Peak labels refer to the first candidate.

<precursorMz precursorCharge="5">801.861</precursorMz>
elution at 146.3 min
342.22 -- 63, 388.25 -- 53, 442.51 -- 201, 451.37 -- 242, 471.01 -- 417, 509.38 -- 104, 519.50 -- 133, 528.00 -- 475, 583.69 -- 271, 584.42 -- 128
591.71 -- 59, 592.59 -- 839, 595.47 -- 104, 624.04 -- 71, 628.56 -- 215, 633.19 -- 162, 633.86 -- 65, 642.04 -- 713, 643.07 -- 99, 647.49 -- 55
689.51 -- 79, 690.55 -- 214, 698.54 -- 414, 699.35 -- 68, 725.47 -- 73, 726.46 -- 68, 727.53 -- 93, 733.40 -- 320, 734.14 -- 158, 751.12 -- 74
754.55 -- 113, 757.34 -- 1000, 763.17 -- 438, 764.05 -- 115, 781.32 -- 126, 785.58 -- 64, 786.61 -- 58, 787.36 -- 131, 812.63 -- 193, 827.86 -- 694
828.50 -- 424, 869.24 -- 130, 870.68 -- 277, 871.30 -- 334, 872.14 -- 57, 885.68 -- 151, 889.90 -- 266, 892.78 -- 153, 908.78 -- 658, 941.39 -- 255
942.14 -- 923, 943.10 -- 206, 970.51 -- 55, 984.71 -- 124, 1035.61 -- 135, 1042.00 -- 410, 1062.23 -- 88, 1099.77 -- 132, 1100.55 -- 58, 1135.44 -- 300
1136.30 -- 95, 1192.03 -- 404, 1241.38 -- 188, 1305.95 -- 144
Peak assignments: 442.51 y2++, 451.37 y1, 471.01 y3++, 528.00 y4++, 592.59 y5++, 642.04 y6++, 698.54 y7++, 725.47 b4, 812.63 y9++, 827.86 y17+++ or b10++, 869.24 y10++, 892.78 b11++, 942.14 b12++, 970.51 b13++, 1062.23 y14++ or y21+++, 1099.77 b15++, 1135.44 b16++, 1192.03 b17++, 1241.38 b18++, 1305.95 b19++
Peptide matches:
#1 [TMTpro]-SGFEPASLK[TMTpro]EEVGEEAIVELVENGK[TMTpro]K[TMTpro] | 99%
Elemental formula: C154[13C]28H298N34[15N]8O56; Calculated mass: 4004.2464 Da; Intensity explained: 45%; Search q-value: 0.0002; Residues whose order the peaks leave open: S1-E4, P5-E11

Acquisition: The biological source of the sample is Homo sapiens. Conditions of this sample: strain: Ramos; material: cells. The proteins had been digested by trypsin. Fragmentation was done with CID. Fragment m/z values are accurate only to about 0.5.